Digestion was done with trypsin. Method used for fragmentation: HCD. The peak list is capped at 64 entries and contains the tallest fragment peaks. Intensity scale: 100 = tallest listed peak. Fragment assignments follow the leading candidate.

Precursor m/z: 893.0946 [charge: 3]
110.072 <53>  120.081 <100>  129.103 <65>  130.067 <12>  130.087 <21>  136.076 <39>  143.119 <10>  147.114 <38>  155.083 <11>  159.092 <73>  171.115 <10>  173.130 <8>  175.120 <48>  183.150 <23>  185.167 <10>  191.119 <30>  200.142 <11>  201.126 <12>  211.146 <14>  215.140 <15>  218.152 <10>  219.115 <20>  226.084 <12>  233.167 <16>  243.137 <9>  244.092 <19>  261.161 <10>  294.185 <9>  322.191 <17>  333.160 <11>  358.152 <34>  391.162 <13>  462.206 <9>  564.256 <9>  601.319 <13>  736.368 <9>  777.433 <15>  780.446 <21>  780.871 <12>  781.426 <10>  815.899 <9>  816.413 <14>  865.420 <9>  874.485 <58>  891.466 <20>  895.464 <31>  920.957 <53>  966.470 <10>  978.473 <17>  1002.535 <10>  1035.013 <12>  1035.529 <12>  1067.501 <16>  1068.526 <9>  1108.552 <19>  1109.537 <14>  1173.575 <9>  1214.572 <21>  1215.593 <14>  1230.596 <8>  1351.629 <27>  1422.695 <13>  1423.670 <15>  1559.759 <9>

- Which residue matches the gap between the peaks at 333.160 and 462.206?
  Here the gap is 129.046, a match for glutamate (E) with its residue mass of 129.043.

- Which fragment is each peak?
  120.08 → immonium F
110.07 → immonium H
920.96 → y16++
175.12 → y1
191.12 → a2
1351.63 → y11
1214.57 → y10
219.12 → b2
1108.55 → y19++
322.19 → y2
978.47 → y17++
1067.50 → y9
1422.70 → y12
391.16 → internal-FNE
1035.01 → y18++
333.16 → b3
966.47 → y8
736.37 → y6
1559.76 → y13
462.21 → b4
815.90 → y14++
865.42 → y7

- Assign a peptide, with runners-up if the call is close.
  AFNEFLDPLAHAHFTTEGEVEFR 99%